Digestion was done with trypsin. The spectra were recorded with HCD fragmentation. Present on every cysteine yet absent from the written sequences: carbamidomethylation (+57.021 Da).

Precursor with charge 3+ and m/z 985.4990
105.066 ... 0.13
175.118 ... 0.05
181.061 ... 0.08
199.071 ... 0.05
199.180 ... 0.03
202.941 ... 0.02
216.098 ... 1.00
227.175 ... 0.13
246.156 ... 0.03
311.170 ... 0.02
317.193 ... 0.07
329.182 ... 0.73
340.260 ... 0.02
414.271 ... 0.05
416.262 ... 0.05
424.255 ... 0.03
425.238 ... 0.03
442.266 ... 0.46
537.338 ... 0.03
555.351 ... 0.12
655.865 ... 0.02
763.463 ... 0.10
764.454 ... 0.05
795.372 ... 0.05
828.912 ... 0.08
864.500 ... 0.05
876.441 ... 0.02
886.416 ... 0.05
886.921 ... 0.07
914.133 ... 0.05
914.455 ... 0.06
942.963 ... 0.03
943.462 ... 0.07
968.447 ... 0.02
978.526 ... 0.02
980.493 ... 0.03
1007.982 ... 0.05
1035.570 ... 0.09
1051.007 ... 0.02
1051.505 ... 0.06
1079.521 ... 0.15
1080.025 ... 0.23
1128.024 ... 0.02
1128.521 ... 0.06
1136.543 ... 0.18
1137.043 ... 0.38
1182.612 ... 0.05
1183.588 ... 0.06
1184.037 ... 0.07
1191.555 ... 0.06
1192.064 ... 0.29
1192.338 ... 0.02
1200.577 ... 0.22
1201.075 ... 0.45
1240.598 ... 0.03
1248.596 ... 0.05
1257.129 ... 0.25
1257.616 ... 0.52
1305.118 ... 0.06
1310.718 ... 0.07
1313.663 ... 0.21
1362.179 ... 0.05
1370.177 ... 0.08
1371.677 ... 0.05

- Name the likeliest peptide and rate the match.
  SQILIQNGSEIDCADKFGNTPLHVAAR, 99%

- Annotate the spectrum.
  216.10 is b2; 329.18 is b3; 442.27 is b4; 1201.08 is y22^2+ isotope; 1137.04 is y21^2+ isotope; 1192.06 is y22-NH3^2+; 1257.13 is y23^2+; 1080.03 is y20^2+ isotope; 1200.58 is y22^2+; 1313.66 is y24^2+; 1136.54 is y21^2+; 1079.52 is y20^2+; 227.18 is int IL; 555.35 is b5; 763.46 is y7; 1035.57 is y10; 828.91 is y15^2+; 1370.18 is y25^2+; 317.19 is y3; 1310.72 is y12; 886.92 is b16^2+; 1191.56 is y22-H2O^2+; 1305.12 is y24-NH3^2+; 1128.52 is y21-NH3^2+ isotope; 1051.51 is y19^2+ isotope; 414.27 is a4; 175.12 is y1; 199.07 is b2-NH3; 1248.60 is y23-NH3^2+; 416.26 is y4; 886.42 is y16^2+; 864.50 is y8; 424.26 is b4-H2O; 537.34 is b5-H2O; 246.16 is y2; 942.96 is y17^2+; 199.18 is int IL-CO; 425.24 is b4-NH3; 1128.02 is y21-NH3^2+; 1051.01 is y19^2+; 340.26 is int ILI; 655.87 is y12^2+; 311.17 is b3-H2O

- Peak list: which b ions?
  b2, b3, b4, b5 and b16.

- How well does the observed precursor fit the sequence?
  theoretical_mz=985.4978; error=+1.2 ppm.

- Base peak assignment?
  m/z 216.098: b2, the first 2 residues (SQ), charge 1+.